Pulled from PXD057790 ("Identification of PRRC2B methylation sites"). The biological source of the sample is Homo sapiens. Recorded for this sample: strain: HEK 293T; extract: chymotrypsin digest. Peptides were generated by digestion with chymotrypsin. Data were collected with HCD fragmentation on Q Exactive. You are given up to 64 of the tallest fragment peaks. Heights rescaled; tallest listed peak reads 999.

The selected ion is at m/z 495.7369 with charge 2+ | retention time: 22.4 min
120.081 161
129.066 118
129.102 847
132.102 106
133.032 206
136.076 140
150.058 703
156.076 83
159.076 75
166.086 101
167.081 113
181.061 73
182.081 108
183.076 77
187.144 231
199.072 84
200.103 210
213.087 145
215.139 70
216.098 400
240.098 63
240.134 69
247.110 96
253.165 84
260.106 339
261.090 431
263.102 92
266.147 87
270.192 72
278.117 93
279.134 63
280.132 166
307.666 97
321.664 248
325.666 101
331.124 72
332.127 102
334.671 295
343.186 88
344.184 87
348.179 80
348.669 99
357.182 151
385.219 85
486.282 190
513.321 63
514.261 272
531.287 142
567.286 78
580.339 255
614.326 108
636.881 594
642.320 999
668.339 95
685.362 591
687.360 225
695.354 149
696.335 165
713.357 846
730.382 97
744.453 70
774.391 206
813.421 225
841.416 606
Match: LRDEQAQM (0.99)
Molecular formula: C39H67N13O15S | Matched intensity: 48% | Bonds covered: 6 of 7 | Precursor neutral mass: 989.459 Da | Order not fixed by the main ion series: L1-R2
Labelled peaks:
mz,ion
642.320,b5
713.357,b6
150.058,y1
841.416,b7
685.362,a6
261.090,y2-NH3
260.106,y2-H2O
514.261,b4
321.664,b5 2+
813.421,a7
696.335,b6-NH3
357.182,b6 2+
614.326,a5
332.127,y3-NH3
348.669,b6-NH3 2+
278.117,y2
385.219,b3
253.165,b2-NH3
348.179,b6-H2O 2+
270.192,b2